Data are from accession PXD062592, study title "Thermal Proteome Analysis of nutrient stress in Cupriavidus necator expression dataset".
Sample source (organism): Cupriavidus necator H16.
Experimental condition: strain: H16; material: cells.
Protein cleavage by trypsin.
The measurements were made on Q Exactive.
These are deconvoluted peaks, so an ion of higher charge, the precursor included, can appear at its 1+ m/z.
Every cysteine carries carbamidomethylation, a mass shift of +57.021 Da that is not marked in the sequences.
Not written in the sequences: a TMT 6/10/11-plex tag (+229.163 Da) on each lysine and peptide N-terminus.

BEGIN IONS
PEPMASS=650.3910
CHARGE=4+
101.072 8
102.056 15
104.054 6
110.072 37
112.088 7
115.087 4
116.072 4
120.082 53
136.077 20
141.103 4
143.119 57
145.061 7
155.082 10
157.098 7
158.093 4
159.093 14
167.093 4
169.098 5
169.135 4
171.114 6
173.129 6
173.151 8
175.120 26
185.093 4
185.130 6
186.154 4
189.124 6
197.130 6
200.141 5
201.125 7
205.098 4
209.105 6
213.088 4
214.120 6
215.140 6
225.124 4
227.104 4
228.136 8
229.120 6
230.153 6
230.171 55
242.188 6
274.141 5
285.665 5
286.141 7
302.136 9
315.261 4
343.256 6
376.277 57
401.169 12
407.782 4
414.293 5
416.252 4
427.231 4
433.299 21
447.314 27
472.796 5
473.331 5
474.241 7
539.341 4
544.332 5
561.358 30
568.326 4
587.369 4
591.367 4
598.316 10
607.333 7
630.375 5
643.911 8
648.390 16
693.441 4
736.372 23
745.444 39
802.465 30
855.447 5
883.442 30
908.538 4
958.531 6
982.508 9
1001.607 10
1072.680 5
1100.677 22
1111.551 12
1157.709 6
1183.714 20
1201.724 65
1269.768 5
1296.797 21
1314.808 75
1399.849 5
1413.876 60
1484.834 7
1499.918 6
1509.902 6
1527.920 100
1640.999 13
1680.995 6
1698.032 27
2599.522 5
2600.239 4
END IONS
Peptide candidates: {"EDKLGVTLVNIGVGPSNAK": "99%"}
Monoisotopic mass: 2597.5361 Da; Mass error: -0.5 ppm; Backbone bonds with an ion: 17 of 18; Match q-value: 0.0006; Measured neutral mass: 2597.535 Da; Order not fixed by the main ion series: E1-D2
Ion assignments:
376.277,y1
447.314,y2
561.358,y3
648.390,y4
745.444,y5
802.465,y6
474.241,b2
416.252,b3^2
472.796,b4^2
1001.607,b5
1100.677,b6
1201.724,b7
1314.808,b8
1413.876,b9
1527.920,b10
1640.999,b11
1698.032,b12
544.332,y3-NH3
630.375,y4-H2O
1183.714,b7-H2O
1296.797,b8-H2O
1509.902,b10-H2O
1680.995,b12-NH3
1072.680,a6
1499.918,a10
143.119,internal LG-CO
155.082,internal GP
157.098,internal GV
171.114,internal LG
173.129,internal VT-CO
185.093,internal PS
197.130,internal TL-H2O
200.141,internal NI-CO
201.125,internal VT
214.120,internal VN
215.140,internal TL
228.136,internal NI
102.056,imm E
230.171,tag ion